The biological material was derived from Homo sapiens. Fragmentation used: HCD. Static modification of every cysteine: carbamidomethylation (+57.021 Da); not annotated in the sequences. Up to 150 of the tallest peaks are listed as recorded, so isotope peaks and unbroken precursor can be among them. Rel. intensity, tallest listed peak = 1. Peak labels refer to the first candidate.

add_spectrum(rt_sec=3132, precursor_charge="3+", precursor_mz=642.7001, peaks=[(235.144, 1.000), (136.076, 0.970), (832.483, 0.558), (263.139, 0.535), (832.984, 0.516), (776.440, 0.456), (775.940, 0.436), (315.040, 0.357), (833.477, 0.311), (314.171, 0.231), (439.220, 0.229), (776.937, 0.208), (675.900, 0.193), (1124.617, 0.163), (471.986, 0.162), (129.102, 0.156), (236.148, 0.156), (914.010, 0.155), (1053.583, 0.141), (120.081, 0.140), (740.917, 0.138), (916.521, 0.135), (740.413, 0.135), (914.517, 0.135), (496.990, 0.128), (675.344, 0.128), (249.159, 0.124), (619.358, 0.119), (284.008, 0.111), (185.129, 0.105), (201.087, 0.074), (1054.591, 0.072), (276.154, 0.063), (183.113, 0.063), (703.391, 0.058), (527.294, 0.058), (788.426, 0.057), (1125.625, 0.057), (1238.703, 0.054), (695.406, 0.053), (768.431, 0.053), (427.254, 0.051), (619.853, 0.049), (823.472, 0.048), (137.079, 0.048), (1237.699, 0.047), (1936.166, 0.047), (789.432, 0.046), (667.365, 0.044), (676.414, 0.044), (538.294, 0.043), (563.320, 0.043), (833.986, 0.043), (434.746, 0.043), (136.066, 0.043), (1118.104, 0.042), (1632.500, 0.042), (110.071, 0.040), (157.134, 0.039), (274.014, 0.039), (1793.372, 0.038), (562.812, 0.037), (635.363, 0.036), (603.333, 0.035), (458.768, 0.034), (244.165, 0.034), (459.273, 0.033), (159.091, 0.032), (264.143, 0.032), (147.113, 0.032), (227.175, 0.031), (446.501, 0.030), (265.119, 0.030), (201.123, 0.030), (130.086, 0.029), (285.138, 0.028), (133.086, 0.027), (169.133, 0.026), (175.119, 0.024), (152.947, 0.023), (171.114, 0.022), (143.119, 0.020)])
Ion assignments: imm(H) = 110.071, y1-H2O = 129.102, y1-NH3 = 130.086, imm(Y) = 136.076, imm(Y) iso1 = 137.079, y1 = 147.113, internal IA-CO = 157.134, internal IA = 185.129, internal AE = 201.087, internal LL = 227.175, a2 = 235.144, a2 iso1 = 236.148, b2 = 263.139, b2 iso1 = 264.143, y2 = 276.154, internal IAE = 314.171, internal IAEL = 427.254, y3 = 439.220, y7^2+ = 458.768, y7^2+ iso1 = 459.273, y8^2+ = 527.294, y4 = 538.294, y9^2+ = 562.812, y10^2+ = 619.358, y5 = 675.344, y11^2+ = 675.900, y12^2+ = 740.413, y12^2+ iso1 = 740.917, y13^2+ = 775.940, y13^2+ iso1 = 776.440, y13^2+ iso2 = 776.937, y6 = 788.426, y6 iso1 = 789.432, y14-H2O^2+ = 823.472, y14^2+ = 832.483, y14^2+ iso1 = 832.984, y15^2+ = 914.010, y15^2+ iso1 = 914.517, y7 = 916.521, y8 = 1053.583, y8 iso1 = 1054.591, y9 = 1124.617, y9 iso1 = 1125.625, y10 = 1237.699, y10 iso1 = 1238.703
Potential peptides: {"VYIAELLAHKIHVYEK": "99%"}
Modifications: none | Monoisotopic mass: 1925.0775 Da | Share of listed intensity explained: 76% | Backbone bonds with an ion: 15 of 15 | Protein match: Serum paraoxonase/arylesterase 1 (PON1, P27169) | Position in protein: 235-250 | Neutral mass: 1925.078 Da | Residues the ladder does not order: none